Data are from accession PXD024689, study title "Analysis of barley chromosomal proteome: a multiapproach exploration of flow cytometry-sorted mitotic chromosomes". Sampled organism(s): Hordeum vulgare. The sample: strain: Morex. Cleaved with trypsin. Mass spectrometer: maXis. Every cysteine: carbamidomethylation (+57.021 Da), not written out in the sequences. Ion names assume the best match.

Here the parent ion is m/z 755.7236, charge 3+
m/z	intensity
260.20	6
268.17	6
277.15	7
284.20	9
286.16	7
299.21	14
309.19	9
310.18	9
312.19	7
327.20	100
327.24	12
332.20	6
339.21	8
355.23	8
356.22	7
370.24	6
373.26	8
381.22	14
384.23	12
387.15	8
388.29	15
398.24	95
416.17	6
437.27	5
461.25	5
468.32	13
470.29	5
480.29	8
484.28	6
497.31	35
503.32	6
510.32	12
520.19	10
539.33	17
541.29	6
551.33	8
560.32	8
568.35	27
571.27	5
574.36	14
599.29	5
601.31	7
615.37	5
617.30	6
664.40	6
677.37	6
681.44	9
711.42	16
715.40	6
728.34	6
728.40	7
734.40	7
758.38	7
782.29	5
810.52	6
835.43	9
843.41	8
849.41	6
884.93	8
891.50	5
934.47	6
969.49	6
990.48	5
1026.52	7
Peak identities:
m/z 260.20: y2
m/z 388.29: y3
m/z 503.32: y4
m/z 574.36: y5
m/z 711.42: y6
m/z 356.22: y6²⁺
m/z 728.34: y12²⁺
m/z 849.41: y14²⁺
m/z 884.93: y15²⁺
m/z 934.47: y16²⁺
m/z 1026.52: y18²⁺
m/z 327.20: b3
m/z 398.24: b4
m/z 497.31: b5
m/z 568.35: b6
m/z 681.44: b7
m/z 309.19: b3-H2O
m/z 310.18: b3-NH3
m/z 381.22: b4-NH3
m/z 480.29: b5-NH3
m/z 551.33: b6-NH3
m/z 664.40: b7-NH3
m/z 299.21: a3
m/z 355.23: internal LAVA
Candidate: NVLAVALETDYSYDHADKIK - near certain
Chemical formula: C101H157N25O34 | Share of listed intensity explained: 60% | Bond coverage: 12 of 19 | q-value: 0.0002 | Order not fixed by the main ion series: N1-V2, T9-D14, I19-K20